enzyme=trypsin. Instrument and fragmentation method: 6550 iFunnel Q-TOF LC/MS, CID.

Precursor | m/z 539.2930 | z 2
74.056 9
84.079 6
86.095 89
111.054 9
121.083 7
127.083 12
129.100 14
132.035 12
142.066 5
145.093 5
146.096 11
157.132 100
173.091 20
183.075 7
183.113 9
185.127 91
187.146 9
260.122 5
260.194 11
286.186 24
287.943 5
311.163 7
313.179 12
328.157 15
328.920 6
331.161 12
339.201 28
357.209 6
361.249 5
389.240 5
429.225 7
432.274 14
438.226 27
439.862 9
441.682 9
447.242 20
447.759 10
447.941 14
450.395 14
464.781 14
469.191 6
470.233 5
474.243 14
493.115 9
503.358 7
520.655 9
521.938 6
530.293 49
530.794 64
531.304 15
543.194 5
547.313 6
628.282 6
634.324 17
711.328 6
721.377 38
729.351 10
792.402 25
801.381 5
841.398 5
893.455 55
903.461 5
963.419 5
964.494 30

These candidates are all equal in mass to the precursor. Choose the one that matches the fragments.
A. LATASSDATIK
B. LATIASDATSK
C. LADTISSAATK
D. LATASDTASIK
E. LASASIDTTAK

Option A, LATASSDATIK. Looking at matched b and y ions, we get 10 for A, 4 for B, 4 for C, 7 for D and 3 for E.

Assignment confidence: 99%
Assignments:
a2 157.132
b2 185.127
imm L/I 86.095
parent-H2O++ M+1 530.794
y9 893.455
parent-H2O++ 530.293
y7 721.377
y10 964.494
b4-H2O 339.201
y9-H2O++ 438.226
y8 792.402
internal AT 173.091
y6 634.324
y4 432.274
y1-H2O 129.100
y10-NH3++ 474.243
internal ATAS 331.161
y2 260.194
b7-H2O 628.282
imm K-NH3 84.079
b4 357.209
y5 547.313
internal TAS 260.122
y3 361.249